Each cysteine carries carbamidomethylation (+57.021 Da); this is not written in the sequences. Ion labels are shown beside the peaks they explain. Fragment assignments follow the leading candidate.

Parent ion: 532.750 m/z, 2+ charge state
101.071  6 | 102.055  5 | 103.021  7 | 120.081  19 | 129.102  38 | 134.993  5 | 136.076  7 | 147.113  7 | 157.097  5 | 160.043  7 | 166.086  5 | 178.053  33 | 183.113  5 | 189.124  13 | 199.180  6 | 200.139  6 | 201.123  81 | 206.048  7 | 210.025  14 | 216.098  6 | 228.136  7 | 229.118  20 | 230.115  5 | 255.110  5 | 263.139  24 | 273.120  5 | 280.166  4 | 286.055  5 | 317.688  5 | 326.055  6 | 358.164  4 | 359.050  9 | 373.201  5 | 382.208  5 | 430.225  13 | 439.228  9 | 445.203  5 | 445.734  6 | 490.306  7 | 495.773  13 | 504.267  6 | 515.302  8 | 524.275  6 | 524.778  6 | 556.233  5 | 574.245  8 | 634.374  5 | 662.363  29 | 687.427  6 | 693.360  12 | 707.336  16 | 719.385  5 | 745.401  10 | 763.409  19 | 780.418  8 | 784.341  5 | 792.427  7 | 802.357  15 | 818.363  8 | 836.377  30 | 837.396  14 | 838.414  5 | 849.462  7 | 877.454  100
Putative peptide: not identified
Neutral mass: 1063.485 Da

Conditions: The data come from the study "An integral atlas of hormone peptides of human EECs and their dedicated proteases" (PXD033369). The biological source of the sample is Homo sapiens. Sample details: genotype: PCSK1 and PCSK2 double knockout. The digestion used trypsin. What were the spectra measured on? Orbitrap Exploris 480.